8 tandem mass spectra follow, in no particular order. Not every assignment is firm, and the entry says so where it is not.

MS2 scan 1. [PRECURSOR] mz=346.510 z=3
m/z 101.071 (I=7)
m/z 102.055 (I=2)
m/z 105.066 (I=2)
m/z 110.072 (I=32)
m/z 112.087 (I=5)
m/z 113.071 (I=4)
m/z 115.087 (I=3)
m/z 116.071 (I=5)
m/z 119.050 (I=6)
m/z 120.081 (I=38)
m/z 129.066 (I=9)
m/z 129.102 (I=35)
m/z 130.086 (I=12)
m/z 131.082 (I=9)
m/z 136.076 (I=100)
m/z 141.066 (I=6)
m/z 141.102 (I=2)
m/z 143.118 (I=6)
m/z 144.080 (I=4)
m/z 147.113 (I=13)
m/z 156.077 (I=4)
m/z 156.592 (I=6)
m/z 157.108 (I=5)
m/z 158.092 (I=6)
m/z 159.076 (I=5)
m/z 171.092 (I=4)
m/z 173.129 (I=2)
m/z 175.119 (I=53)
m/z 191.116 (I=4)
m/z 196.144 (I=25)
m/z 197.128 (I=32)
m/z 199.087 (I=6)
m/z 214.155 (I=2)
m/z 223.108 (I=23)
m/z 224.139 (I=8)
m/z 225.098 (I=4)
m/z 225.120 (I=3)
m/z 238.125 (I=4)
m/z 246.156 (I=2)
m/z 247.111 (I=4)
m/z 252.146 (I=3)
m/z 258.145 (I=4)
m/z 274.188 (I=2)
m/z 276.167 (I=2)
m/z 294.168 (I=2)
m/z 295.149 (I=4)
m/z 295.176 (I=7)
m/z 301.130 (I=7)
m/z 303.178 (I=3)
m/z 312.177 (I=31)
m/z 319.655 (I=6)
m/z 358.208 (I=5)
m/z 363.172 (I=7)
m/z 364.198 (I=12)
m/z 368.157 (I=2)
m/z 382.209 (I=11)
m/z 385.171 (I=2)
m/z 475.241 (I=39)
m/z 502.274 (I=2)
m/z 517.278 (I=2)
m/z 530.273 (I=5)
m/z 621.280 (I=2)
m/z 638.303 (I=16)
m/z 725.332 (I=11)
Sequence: QLASYYHR (99%)
Molecular formula: C47H68N14O13
Protein match: 26S proteasome regulatory subunit rpn-1 (rpn-1, Q7S8R8)
Species: Neurospora crassa
Peak annotations: 175.119 y1, 312.177 y2, 156.592 y2 2+, 475.241 y3, 238.125 y3 2+, 638.303 y4, 319.655 y4 2+, 725.332 y5, 363.172 y5 2+, 157.108 y1-H2O, 158.092 y1-NH3, 294.168 y2-H2O, 295.149 y2-NH3, 621.280 y4-NH3, 224.139 b2-H2O, 225.120 b2-NH3, 295.176 b3-H2O, 382.209 b4-H2O, 101.071 a1, 214.155 a2, 131.082 int AS-CO, 141.066 int AS-H2O, 159.076 int AS, 301.130 int YH, 110.072 imm H, 112.087 imm R-NH3, 136.076 imm Y

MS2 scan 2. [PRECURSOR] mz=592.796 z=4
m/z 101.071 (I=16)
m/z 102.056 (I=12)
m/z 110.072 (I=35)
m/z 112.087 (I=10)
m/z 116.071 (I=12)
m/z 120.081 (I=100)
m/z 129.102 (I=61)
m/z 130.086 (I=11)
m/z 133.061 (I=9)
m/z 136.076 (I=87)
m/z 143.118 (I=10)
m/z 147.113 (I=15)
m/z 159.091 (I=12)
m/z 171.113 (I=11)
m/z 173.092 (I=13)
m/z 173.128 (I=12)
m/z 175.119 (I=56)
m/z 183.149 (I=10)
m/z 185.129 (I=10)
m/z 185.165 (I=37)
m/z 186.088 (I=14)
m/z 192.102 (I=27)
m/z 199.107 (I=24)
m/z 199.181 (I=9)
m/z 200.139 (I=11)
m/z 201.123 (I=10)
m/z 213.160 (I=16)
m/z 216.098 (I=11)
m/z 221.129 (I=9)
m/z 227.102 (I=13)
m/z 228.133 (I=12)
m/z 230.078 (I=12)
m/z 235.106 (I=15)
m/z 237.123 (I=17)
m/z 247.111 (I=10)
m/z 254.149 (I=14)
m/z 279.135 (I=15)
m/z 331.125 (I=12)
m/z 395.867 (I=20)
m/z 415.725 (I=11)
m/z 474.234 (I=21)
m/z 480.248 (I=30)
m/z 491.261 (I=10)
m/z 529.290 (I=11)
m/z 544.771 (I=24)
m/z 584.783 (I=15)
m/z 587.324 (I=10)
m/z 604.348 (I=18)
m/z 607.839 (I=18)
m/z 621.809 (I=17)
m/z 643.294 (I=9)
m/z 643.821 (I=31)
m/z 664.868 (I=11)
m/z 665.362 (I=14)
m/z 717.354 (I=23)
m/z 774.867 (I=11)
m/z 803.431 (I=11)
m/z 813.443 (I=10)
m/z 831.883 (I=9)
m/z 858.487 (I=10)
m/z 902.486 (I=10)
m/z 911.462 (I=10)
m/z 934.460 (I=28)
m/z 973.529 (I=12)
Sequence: KTFNITNDFTPEEEEQIRR picked at isotope +1 (90%)
Molecular formula: C102H159N29O36
Peak annotations: 175.119 y1, 415.725 y6 2+, 480.248 y7 2+, 544.771 y8 2+, 395.867 y9 3+, 643.821 y10 2+, 717.354 y11 2+, 774.867 y12 2+, 831.883 y13 2+, 491.261 b4, 604.348 b5, 934.460 b8, 584.783 y9-NH3 2+, 474.234 b4-NH3, 587.324 b5-NH3, 331.125 int TND, 101.071 imm Q, 102.056 imm E, 112.087 imm R-NH3, 120.081 imm F

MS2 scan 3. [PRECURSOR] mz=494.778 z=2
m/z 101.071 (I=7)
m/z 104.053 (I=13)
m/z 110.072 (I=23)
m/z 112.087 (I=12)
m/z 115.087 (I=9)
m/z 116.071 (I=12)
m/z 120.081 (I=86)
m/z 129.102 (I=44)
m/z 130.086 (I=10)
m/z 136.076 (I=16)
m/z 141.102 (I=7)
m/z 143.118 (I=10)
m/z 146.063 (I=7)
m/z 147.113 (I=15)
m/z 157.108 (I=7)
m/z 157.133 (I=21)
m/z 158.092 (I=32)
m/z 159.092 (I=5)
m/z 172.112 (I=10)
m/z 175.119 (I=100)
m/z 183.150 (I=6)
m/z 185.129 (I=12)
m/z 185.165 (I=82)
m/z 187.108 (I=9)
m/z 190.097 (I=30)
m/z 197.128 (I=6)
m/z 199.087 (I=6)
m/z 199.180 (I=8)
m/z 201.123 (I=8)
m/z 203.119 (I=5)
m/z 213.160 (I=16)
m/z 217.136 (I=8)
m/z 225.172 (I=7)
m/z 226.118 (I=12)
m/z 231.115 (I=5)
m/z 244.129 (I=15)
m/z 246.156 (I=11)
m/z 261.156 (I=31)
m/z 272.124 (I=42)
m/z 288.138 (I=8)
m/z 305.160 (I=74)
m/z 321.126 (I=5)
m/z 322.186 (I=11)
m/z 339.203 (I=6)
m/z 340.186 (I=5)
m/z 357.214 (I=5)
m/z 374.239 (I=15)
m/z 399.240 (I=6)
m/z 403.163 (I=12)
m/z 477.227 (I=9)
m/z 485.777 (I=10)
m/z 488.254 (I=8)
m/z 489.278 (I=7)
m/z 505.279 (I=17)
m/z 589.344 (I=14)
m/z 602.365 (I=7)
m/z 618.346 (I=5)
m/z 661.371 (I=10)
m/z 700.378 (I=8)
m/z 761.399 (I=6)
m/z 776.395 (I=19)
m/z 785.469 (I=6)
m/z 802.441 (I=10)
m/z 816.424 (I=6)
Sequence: VLDGVMLNK (99%)
Molecular formula: C43H77N11O13S
Protein match: T-complex protein 1 subunit gamma (NCU01843, F5HG81)
Species: Neurospora crassa
Peak annotations: 147.113 y1, 261.156 y2, 374.239 y3, 505.279 y4, 661.371 y6, 776.395 y7, 213.160 b2, 129.102 y1-H2O, 130.086 y1-NH3, 244.129 y2-NH3, 357.214 y3-NH3, 488.254 y4-NH3, 185.165 a2, 485.777 precursor-H2O 2+, 272.124 int DGV, 288.138 int GVM, 403.163 int DGVM, 104.053 imm M

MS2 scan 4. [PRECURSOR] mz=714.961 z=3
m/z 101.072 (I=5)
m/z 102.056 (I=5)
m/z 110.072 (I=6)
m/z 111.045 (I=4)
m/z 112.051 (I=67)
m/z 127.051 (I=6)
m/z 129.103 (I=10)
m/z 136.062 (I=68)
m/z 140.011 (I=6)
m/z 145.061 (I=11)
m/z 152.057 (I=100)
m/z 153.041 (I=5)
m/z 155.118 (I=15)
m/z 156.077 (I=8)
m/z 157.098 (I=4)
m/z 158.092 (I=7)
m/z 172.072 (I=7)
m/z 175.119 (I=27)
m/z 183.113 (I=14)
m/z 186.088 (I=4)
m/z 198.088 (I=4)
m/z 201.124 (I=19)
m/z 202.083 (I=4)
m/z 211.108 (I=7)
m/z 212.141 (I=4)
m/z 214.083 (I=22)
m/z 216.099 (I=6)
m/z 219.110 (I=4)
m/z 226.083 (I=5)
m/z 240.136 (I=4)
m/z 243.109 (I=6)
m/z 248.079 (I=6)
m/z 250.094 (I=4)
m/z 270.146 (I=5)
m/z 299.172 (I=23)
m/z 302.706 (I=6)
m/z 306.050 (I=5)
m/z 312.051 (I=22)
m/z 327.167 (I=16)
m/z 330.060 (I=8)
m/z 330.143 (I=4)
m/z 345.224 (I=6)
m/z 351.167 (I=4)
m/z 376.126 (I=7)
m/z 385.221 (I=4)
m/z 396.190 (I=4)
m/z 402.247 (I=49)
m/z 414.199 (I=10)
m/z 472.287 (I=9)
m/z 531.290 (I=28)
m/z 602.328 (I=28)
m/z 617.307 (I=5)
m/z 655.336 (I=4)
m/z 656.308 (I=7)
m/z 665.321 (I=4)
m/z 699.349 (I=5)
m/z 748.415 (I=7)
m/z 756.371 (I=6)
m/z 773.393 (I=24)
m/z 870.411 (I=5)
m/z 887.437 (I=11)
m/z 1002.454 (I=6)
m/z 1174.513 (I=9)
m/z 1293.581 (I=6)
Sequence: SGS[Phospho]ISGGQNTGDDNGNAEGGLR (50%); S[Phospho]GSISGGQNTGDDNGNAEGGLR (20%); SGSIS[Phospho]GGQNTGDDNGNAEGGLR (15%); SGSISGGQNT[Phospho]GDDNGNAEGGLR (15%)
The fragments leave the site open.
Protein match: Cell wall biogenesis protein phosphatase Ssd1 (gul-1, Q1K842)
Species: Neurospora crassa
Peak annotations (best match): 175.119 y1, 345.224 y3, 402.247 y4, 531.290 y5, 602.328 y6, 773.393 y8, 887.437 y9, 1002.454 y10, 1174.513 y12, 145.061 b2, 158.092 y1-NH3, 385.221 y4-NH3, 699.349 y7-NH3, 756.371 y8-NH3, 870.411 y9-NH3, 127.051 b2-H2O, 214.083 b3-H3PO4, 327.167 b4-H3PO4, 414.199 b5-H3PO4, 656.308 b8-H3PO4, 202.083 int SGG, 243.109 int GGQ, 330.143 int SGGQ, 101.072 imm Q, 102.056 imm E

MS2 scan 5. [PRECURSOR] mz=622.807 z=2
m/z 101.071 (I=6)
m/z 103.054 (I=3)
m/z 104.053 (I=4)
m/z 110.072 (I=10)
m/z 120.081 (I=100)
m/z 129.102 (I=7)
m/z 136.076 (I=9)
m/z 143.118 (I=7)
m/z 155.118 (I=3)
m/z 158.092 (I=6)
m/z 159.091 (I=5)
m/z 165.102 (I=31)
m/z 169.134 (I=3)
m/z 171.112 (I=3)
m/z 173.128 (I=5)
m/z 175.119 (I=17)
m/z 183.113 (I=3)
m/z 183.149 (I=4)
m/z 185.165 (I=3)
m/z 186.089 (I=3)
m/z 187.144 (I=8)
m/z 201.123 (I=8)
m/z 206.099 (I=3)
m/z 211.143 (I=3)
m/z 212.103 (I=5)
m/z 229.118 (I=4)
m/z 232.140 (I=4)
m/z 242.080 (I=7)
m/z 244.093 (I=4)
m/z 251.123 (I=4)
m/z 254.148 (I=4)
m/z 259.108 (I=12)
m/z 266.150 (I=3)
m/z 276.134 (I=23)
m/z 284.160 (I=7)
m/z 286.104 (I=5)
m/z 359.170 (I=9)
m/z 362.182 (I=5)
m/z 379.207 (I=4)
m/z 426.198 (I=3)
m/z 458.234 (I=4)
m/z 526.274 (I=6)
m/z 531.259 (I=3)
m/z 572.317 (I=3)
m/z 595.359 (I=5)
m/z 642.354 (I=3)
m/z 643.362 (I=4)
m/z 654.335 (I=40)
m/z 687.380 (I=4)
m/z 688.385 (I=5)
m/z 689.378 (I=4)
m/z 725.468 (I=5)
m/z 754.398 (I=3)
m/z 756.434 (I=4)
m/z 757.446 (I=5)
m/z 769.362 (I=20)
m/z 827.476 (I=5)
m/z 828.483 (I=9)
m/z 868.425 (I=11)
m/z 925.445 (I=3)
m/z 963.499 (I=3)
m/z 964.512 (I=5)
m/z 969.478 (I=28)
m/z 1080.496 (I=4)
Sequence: FQTVDGAFFGR (99%)
Molecular formula: C58H81N15O16
Protein match: Casein kinase II subunit beta-1 (ckb-1, Q8TG12)
Species: Neurospora crassa
Peak annotations: 175.119 y1, 232.140 y2, 379.207 y3, 526.274 y4, 654.335 y6, 769.362 y7, 868.425 y8, 969.478 y9, 276.134 b2, 158.092 y1-NH3, 362.182 y3-NH3, 259.108 b2-NH3, 359.170 b3-H2O, 173.128 int TV-CO, 183.113 int TV-H2O, 201.123 int TV, 244.093 int DGA, 101.071 imm Q, 120.081 imm F

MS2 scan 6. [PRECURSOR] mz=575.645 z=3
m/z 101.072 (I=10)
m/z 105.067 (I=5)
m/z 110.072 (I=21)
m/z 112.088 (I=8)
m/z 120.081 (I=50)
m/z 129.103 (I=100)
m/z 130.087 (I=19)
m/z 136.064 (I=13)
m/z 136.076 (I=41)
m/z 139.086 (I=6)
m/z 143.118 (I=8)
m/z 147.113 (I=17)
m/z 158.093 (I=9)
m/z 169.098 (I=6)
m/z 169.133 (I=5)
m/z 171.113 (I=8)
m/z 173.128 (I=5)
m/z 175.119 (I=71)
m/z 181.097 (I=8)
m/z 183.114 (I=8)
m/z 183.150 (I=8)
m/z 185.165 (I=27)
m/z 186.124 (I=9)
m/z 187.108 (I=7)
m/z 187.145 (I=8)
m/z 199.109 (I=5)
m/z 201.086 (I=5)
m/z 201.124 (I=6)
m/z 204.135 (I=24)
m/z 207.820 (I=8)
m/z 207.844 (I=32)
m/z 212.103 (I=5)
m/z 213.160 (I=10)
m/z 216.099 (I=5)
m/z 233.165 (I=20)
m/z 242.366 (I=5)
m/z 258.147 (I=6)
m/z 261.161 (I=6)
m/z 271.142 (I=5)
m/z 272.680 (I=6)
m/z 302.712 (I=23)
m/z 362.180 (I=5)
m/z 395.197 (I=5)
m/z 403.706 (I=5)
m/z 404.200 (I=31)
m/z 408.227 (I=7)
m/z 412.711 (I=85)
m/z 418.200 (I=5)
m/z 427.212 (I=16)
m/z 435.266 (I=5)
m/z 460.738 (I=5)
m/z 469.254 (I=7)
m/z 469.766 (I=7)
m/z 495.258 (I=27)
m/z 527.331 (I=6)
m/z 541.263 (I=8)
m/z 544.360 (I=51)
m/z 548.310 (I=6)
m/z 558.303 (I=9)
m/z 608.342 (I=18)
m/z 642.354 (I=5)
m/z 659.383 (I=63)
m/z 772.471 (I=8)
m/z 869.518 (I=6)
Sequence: LVSQPTYASGLISGFGK (90%)
Molecular formula: C79H125N19O24
Protein match: Mitochondrial phosphate carrier protein (NCU05390, Q1K8S4)
Species: Neurospora crassa
Peak annotations: 147.113 y1, 204.135 y2, 408.227 y4, 495.258 y5, 608.342 y6, 213.160 b2, 129.103 y1-H2O, 130.087 y1-NH3, 186.124 y2-H2O, 187.108 y2-NH3, 185.165 a2, 216.099 int ASG, 258.147 int SGL, 101.072 imm Q, 120.081 imm F, 136.076 imm Y

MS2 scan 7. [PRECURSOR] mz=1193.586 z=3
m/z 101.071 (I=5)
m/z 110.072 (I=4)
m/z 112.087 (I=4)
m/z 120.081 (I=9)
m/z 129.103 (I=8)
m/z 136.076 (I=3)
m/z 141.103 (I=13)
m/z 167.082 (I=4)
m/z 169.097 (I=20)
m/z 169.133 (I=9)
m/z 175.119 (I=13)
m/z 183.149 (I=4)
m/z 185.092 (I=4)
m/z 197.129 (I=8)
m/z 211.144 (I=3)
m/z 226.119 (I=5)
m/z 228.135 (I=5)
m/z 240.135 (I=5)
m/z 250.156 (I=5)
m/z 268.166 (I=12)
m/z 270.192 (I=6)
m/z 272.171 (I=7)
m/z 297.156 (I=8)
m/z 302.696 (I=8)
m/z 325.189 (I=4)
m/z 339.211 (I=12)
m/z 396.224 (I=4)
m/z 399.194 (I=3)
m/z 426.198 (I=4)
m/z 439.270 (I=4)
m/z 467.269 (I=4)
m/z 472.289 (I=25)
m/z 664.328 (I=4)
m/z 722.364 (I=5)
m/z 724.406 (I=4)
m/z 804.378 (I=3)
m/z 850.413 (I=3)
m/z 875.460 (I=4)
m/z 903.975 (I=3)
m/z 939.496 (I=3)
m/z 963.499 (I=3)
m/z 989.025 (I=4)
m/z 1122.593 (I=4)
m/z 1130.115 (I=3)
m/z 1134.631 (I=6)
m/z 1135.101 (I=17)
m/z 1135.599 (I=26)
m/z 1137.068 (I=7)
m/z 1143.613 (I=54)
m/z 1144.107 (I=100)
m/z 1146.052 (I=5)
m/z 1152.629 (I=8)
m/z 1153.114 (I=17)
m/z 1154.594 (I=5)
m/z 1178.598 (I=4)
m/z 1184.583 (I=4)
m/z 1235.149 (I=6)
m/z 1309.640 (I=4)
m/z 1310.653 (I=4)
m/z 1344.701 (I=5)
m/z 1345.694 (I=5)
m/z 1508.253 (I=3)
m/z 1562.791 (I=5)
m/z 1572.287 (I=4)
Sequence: APVAGAGASGASDGTPRLSGGAAQS[Phospho]LLSQLQGTGAFNR (35%); APVAGAGASGASDGT[Phospho]PRLSGGAAQSLLSQLQGTGAFNR (25%); APVAGAGASGASDGTPRLSGGAAQSLLS[Phospho]QLQGTGAFNR (10%); APVAGAGASGASDGTPRLS[Phospho]GGAAQSLLSQLQGTGAFNR (10%)
The fragments leave the site open.
Protein match: 26S proteasome regulatory subunit RPN2 (rpn-2, Q7S0G3)
Species: Neurospora crassa
Peak annotations (best match): 175.119 y1, 722.364 y7, 850.413 y8, 963.499 y9, 1178.598 y11, 169.097 b2, 268.166 b3, 396.224 b5, 467.269 b6, 1508.253 b33 2+, 1572.287 b35 2+, 1235.149 y25-H3PO4 2+, 250.156 b3-H2O, 141.103 a2, 439.270 a6, 101.071 imm Q, 112.087 imm R-NH3, 120.081 imm F

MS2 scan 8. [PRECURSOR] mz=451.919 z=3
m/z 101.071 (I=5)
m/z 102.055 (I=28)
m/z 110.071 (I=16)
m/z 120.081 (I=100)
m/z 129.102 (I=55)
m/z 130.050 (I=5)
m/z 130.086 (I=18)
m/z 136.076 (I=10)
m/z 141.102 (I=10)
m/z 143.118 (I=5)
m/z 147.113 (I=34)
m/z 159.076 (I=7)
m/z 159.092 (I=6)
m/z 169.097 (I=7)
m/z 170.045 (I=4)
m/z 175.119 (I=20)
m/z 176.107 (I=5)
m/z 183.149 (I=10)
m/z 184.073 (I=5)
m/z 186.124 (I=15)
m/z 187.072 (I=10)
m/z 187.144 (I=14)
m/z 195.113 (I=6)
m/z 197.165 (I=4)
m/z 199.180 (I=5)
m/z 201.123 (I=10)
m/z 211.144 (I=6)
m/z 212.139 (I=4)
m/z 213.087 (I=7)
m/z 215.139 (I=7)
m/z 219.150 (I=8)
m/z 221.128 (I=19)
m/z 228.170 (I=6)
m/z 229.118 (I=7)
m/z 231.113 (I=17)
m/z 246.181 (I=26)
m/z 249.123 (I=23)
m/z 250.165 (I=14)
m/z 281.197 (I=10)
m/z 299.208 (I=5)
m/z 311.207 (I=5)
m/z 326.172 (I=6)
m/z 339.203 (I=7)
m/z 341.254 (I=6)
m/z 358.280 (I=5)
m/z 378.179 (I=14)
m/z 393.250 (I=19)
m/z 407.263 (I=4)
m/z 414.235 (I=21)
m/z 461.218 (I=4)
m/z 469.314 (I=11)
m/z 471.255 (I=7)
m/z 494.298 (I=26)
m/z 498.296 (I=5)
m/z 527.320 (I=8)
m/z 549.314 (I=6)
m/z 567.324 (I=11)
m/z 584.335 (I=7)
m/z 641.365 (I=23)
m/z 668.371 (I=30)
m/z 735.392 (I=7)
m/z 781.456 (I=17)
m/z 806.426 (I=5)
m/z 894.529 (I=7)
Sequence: GKLDLGEFTFVK (99%)
Molecular formula: C64H100N14O18
Protein match: 5'-deoxynucleotidase (NCU04470, Q7RYD7)
Species: Neurospora crassa
Peak annotations: 147.113 y1, 246.181 y2, 393.250 y3, 494.298 y4, 641.365 y5, 186.124 b2, 299.208 b3, 414.235 b4, 527.320 b5, 584.335 b6, 129.102 y1-H2O, 130.086 y1-NH3, 228.170 y2-H2O, 169.097 b2-NH3, 281.197 b3-H2O, 141.102 b3-H2O 2+, 159.076 int GE-CO, 187.072 int GE, 201.123 int LD-CO, 221.128 int FT-CO, 229.118 int LD, 231.113 int FT-H2O, 249.123 int FT, 102.055 imm E, 120.081 imm F

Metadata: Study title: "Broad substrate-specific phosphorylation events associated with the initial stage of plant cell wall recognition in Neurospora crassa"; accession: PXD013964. Sample from Neurospora crassa. Digestion: trypsin. Analysis was carried out on Q Exactive.